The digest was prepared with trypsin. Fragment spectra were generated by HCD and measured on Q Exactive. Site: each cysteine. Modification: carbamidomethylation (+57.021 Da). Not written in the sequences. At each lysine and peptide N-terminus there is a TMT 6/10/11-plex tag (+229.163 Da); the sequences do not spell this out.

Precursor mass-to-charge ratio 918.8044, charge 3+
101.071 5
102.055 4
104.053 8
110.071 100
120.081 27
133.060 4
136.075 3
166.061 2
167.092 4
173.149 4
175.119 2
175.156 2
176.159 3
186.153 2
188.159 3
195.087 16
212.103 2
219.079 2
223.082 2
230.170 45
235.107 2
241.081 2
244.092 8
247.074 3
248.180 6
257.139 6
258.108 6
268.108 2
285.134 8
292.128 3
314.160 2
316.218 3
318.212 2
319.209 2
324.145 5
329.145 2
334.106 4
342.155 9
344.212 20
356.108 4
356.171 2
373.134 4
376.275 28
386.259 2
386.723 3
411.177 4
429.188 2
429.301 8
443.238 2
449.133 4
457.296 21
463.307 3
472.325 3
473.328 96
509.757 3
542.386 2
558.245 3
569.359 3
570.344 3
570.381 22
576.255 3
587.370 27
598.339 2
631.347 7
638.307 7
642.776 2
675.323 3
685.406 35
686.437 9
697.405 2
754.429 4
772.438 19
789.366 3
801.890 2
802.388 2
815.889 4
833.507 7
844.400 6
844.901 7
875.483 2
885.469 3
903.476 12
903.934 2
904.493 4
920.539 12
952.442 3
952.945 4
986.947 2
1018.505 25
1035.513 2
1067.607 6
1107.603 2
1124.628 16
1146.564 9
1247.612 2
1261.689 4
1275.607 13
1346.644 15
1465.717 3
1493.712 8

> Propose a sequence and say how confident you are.
NLIDSMDQEAFHGFSFVNPK
Conf.: 99%

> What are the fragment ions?
376.275 y1+, 473.328 y2+, 587.370 y3+, 686.437 y4+, 833.507 y5+, 920.539 y6+, 1067.607 y7+, 1124.628 y8+, 1261.689 y9+, 631.347 y9++, 344.212 b1+, 457.296 b2+, 570.381 b3+, 685.406 b4+, 772.438 b5+, 903.476 b6+, 1018.505 b7+, 1146.564 b8+, 1275.607 b9+, 1346.644 b10+, 1493.712 b11+, 815.889 b12++, 844.400 b13++, 569.359 y3-H2O+, 570.344 y3-NH3+, 1107.603 y8-NH3+, 754.429 b5-H2O+, 885.469 b6-H2O+, 952.442 b15-H2O++, 952.945 b15-NH3++, 316.218 a1+, 429.301 a2+, 542.386 a3+, 875.483 a6+, 1247.612 a9+, 1465.717 a11+, 167.092 int(HG-CO), 195.087 int(HG), 212.103 int(NP), 219.079 int(SM), 235.107 int(FS), 244.092 int(DQ), 247.074 int(MD), 257.139 int(FH-CO), 258.108 int(QE), 285.134 int(FH), 292.128 int(GFS), 329.145 int(QEA), 334.106 int(DSM), 342.155 int(FHG), 356.171 int(AFH), 373.134 int(DQE), 429.188 int(HGFS), 449.133 int(DSMD), 101.071 immonium Q, 102.055 immonium E, 104.053 immonium M, 110.071 immonium H, 120.081 immonium F, 230.170 whole tag, 844.901 b13++ M+1

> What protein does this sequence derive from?
Protein kinase C delta type (Prkcd, P28867), residues 648 to 667.

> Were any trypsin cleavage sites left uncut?
Zero.

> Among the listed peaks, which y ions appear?
y1, y2, y3, y4, y5, y6, y7, y8 and y9.